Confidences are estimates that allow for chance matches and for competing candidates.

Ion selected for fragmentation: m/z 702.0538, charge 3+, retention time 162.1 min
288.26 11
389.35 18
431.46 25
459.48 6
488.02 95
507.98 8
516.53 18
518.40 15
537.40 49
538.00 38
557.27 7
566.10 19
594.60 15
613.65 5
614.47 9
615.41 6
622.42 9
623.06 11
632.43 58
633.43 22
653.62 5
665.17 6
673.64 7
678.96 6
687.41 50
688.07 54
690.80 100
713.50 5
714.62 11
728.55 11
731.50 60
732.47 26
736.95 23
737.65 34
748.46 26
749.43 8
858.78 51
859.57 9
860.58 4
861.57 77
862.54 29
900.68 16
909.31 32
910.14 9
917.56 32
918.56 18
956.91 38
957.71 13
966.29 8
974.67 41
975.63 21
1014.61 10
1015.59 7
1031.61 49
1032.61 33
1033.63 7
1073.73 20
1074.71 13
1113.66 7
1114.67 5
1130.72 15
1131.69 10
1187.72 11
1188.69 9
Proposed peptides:
- [TMTpro]-VNDDIIVNWVNETLR (near certain, 99%)
Molecular formula: C87[13C]7H151N23[15N]2O29
Error: +5.3 ppm
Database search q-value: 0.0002
Species: Homo sapiens
Measured neutral mass: 2103.140 Da
Order taken from the database: V1-D4, N11-E12, L14-R15
Fragment assignments: 288.26 is y2, 389.35 is y3, 431.46 is b5++, 459.48 is y7++, 488.02 is b6++, 516.53 is y8++, 518.40 is y4 or b2, 537.40 is b7++, 566.10 is y9++, 594.60 is b8++, 613.65 is y10-H2O++, 622.42 is y10++, 632.43 is y5, 687.41 is b9++, 713.50 is y6-H2O, 731.50 is y6, 732.47 is y6 isotope, 748.46 is b4, 749.43 is b4 isotope, 858.78 is b12++, 861.57 is b5, 862.54 is b5 isotope, 909.31 is b13++, 917.56 is y7, 918.56 is y7 isotope, 974.67 is b6, 975.63 is b6 isotope, 1014.61 is y8-NH3, 1015.59 is y8-NH3 isotope, 1031.61 is y8, 1032.61 is y8 isotope, 1073.73 is b7, 1074.71 is b7 isotope, 1113.66 is y9-NH3, 1114.67 is y9-NH3 isotope, 1130.72 is y9, 1131.69 is y9 isotope, 1187.72 is b8, 1188.69 is b8 isotope

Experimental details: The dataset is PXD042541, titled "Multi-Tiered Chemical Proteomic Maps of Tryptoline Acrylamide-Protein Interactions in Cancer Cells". The sample derives from Homo sapiens. Experimental condition: strain: Ramos; material: cells. Cleavage enzyme: trypsin. The method of fragmentation was CID. MS2 resolution: low (0.5 m/z tolerance).